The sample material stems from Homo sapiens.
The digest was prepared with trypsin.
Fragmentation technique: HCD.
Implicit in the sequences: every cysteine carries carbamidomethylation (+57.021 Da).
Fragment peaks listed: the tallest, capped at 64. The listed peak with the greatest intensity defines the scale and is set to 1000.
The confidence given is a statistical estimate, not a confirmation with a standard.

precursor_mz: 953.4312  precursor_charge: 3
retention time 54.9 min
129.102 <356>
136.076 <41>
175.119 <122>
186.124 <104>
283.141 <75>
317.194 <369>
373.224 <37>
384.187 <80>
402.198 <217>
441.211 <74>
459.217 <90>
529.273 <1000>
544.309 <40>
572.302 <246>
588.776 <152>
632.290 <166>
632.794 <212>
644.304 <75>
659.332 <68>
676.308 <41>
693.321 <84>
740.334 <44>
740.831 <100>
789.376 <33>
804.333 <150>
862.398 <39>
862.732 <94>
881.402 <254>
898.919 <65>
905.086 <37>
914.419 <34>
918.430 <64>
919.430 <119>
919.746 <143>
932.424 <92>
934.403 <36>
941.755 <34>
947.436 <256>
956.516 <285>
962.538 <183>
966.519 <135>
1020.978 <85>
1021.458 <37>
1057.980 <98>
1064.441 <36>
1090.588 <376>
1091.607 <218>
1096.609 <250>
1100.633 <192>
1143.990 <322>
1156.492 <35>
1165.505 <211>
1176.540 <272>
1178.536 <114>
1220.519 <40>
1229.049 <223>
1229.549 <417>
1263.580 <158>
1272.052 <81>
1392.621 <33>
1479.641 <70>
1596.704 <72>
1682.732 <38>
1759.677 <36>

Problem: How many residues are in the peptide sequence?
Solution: It has 26 residues.

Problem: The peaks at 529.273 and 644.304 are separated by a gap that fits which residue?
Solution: Gap: 115.031 | Match: aspartate (D) | Residue mass: 115.027

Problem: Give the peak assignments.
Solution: y1 (175.119), y3 (317.194), y5 (529.273), y6 (644.304), y7 (804.333), y8 (932.424), y10 (1176.540), y10++ (588.776), y11 (1263.580), y11++ (632.290), y12 (1392.621), y13 (1479.641), y13++ (740.334), y20++ (1143.990), y22++ (1229.049), y23+++ (862.398), y25+++ (919.746), b4 (402.198), b5 (459.217), b6 (572.302), b7 (659.332), b10 (1064.441), b11 (1165.505), b16 (1682.732), y8-H2O (914.419), y22-NH3++ (1220.519), b4-H2O (384.187), b5-H2O (441.211), b17-H2O++ (881.402), b21-H2O++ (1156.492), a6 (544.309), precursor-H2O+++ (947.436), internal GK (186.124), internal PFK (373.224), y11++ isotope (632.794), y23+++ isotope (862.732), y22++ isotope (1229.549)

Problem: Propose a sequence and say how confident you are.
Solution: TN(deam)GKGISCMNTTLSESPFKCDPDAAR
P(correct): 0.99
Other candidates: none